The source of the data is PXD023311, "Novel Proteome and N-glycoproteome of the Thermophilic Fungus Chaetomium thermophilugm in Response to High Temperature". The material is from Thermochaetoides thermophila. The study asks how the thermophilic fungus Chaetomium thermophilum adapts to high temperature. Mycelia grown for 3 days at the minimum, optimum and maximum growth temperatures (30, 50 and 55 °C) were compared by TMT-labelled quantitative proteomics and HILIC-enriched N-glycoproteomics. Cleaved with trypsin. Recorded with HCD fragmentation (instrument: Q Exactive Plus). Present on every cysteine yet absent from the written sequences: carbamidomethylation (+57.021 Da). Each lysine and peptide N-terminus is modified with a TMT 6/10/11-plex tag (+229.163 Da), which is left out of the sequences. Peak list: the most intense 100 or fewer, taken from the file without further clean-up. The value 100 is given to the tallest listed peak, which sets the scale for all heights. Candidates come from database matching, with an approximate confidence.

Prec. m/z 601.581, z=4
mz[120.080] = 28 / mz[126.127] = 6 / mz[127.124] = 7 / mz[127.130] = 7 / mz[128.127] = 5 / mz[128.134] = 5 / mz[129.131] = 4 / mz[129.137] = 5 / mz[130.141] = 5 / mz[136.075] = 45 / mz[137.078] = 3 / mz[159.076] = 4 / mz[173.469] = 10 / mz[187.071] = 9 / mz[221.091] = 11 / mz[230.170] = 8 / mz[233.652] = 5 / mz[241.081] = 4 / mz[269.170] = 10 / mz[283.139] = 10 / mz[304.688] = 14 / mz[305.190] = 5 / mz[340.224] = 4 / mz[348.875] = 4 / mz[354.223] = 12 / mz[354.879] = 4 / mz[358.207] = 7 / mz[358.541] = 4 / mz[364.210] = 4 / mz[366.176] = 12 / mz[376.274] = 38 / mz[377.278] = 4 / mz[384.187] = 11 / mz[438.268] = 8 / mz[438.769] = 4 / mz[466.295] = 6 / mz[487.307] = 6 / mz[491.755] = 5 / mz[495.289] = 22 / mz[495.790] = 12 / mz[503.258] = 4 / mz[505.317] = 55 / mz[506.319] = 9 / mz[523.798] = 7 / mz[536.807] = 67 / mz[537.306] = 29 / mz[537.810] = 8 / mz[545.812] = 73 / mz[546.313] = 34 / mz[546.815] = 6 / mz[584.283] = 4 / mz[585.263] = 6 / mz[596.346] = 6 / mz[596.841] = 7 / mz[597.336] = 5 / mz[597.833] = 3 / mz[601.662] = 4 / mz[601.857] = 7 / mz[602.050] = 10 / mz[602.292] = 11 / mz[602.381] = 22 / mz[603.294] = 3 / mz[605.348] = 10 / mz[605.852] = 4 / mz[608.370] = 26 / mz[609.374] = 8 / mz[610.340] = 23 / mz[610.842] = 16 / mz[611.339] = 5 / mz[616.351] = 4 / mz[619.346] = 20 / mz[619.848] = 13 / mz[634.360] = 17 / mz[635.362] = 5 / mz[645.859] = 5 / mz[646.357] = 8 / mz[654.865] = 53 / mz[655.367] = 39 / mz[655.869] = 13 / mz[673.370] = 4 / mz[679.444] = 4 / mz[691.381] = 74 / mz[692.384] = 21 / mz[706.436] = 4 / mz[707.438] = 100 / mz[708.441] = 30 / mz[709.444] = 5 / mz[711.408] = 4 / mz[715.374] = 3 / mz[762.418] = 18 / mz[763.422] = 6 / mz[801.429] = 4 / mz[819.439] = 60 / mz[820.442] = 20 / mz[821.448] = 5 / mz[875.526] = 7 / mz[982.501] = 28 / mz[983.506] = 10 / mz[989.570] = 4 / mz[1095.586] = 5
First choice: VHAAVPANTFAIYGAGEEK
Confidence: firm, 99%
Monoisotopic mass: 2402.3000 Da
Matched intensity: 89%
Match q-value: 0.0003
Protein: Nascent polypeptide-associated complex subunit beta (CTHT_0014390, G0S1Q0)
Position in protein: 114-132
Observed mass: 2402.295 Da
Fragment ions:
b5	707.44
y4	691.38
b9^2	545.81
b9-H2O^2	536.81
y6	819.44
y2	505.32
b11^2	654.87
immonium Y	136.08
b11^2 iso1	655.37
y1	376.27
b9^2 iso1	546.31
b5 iso1	708.44
b9-H2O^2 iso1	537.31
y7	982.50
immonium F	120.08
b4	608.37
b10-H2O^2	610.34
b8^2	495.29
y4 iso1	692.38
y6 iso1	820.44
b10^2	619.35
y5	762.42
y3	634.36
b10-H2O^2 iso1	610.84
b4^2	304.69
b10^2 iso1	619.85
b11^2 iso2	655.87
b5^2	354.22
b8^2 iso1	495.79
internal PANTFA	602.29
internal YG	221.09
internal PANT	384.19
b3^2	269.17
internal PAN	283.14
y7 iso1	983.51
y2 iso1	506.32
internal GE	187.07
intact tag	230.17
b7^2	438.27
b11-NH3^2	646.36
b9-H2O^2 iso2	537.81
b4 iso1	609.37
tag reporter	127.13
b7	875.53
tag reporter	127.12
b9^2 iso2	546.82
tag reporter	126.13
y5 iso1	763.42
b2	466.30
y2-H2O	487.31
y8	1095.59
b4^2 iso1	305.19
tag reporter	128.13
y3 iso1	635.36
b2^2	233.65
b5 iso2	709.44
b11-H2O^2	645.86
tag reporter	129.14
tag reporter	130.14
y6 iso2	821.45
y7^2	491.76
b10-H2O^2 iso2	611.34
tag reporter	128.13
a5	679.44
y4-H2O	673.37
internal GE-CO	159.08
b12^2	711.41
y1 iso1	377.28
y3-H2O	616.35
tag reporter	129.13
b8	989.57
b7^2 iso1	438.77
y6-H2O	801.43
immonium Y iso1	137.08
internal PANTFA iso1	603.29